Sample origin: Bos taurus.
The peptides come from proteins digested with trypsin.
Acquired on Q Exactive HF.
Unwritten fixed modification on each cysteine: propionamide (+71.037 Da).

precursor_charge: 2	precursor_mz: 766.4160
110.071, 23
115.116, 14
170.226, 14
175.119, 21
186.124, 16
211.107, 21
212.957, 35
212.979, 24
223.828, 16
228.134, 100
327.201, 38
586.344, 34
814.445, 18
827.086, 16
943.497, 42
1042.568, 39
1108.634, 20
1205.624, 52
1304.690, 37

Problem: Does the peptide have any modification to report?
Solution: The answer is no.

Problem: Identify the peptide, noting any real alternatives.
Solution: VQVYVEEVPWKR
Certainty: 0.99
Alternative assignments: -

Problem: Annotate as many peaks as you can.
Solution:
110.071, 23 [?]
115.116, 14 [?]
170.226, 14 [?]
175.119, 21 [y1]
186.124, 16 [?]
211.107, 21 [b2-NH3]
212.957, 35 [?]
212.979, 24 [?]
223.828, 16 [?]
228.134, 100 [b2]
327.201, 38 [b3]
586.344, 34 [y4]
814.445, 18 [y6]
827.086, 16 [?]
943.497, 42 [y7]
1042.568, 39 [y8]
1108.634, 20 [?]
1205.624, 52 [y9]
1304.690, 37 [y10]

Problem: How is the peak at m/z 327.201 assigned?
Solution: Identity of m/z 327.201: b3 - the first 3 residues (VQV), charge 1+.

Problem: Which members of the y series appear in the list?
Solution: y1, y4, y6, y7, y8, y9 and y10.

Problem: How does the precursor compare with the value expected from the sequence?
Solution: Calc. m/z 766.4170, error -1.3 ppm.